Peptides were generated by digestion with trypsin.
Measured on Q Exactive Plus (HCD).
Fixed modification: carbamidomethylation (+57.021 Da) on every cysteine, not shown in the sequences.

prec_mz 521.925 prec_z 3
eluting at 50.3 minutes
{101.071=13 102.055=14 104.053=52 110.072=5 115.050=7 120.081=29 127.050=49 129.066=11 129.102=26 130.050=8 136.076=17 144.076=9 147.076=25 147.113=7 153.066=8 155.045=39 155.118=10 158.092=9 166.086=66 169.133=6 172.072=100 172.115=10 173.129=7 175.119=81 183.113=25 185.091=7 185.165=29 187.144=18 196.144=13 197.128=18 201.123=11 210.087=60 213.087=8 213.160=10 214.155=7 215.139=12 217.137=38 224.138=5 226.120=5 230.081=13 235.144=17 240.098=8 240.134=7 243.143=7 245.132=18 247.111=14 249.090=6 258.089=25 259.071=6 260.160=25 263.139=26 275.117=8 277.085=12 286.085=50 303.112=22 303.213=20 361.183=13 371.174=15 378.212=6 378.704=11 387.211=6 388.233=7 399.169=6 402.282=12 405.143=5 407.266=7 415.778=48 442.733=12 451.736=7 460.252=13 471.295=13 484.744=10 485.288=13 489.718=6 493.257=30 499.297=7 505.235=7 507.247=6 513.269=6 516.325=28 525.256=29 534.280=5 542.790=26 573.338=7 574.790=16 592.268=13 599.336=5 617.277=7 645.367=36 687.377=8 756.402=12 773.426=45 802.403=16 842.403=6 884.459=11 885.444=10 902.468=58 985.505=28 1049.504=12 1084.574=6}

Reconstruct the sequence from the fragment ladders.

The neutral mass is 1562.753 Da for the 3+ precursor at m/z 521.925.

From the C-terminus, the y series, with water plus one proton (19.018) as its origin:
y1 175.119: +156.101 = R
y2 303.213: +128.094 = K
y3 402.282: +99.069 = V
y4 516.325: +114.043 = N
y5 645.367: +129.042 = E
y6 773.426: +128.059 = Q
y7 902.468: +129.042 = E
y8 1049.504: +147.036 = M(+15.99)
Whole peptide (MH+) minus the last y ion: 514.26 = residues not identified by this step

Reading the b ions from the N-terminus, with a proton (1.007) as the start:
b2 172.072: +171.065 = a gap, perhaps G + N
b3 303.112: +131.040 = M

b 303.112 plus y 1049.504 differs from the neutral mass plus two protons by 212.15 = a gap, perhaps L/I + V

That gives <gap 171.065>M<gap 212.15>M[Oxidation]EQENVKR; these steps do not settle the rest.

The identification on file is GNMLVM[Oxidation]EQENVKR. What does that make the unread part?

GN weighs 171.064, for the gap of 171.065.
LV weighs 212.152, for the gap of 212.15.
Peptide mass: 1562.754 Da (calculated).

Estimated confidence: 99%
Matched peaks: {"101.071": "imm. Q", "102.055": "imm. E", "104.053": "imm. M", "144.076": "a2", "155.045": "b2-NH3", "158.092": "y1-NH3", "172.072": "b2", "175.119": "y1", "275.117": "a3", "286.085": "b3-NH3", "303.112": "b3", "303.213": "y2", "378.212": "y6-H2O 2+", "378.704": "y6-NH3 2+", "399.169": "b4-NH3", "402.282": "y3", "405.143": "internal M[Oxidation]EQ", "442.733": "y7-H2O 2+", "451.736": "y7 2+", "493.257": "y8-CH4SO 2+", "499.297": "y4-NH3", "516.325": "y4", "525.256": "y8 2+", "542.790": "y9-CH4SO 2+", "574.790": "y9 2+", "645.367": "y5", "756.402": "y6-NH3", "773.426": "y6", "884.459": "y7-H2O", "885.444": "y7-NH3", "902.468": "y7", "985.505": "y8-CH4SO", "1049.504": "y8", "1084.574": "y9-CH4SO"}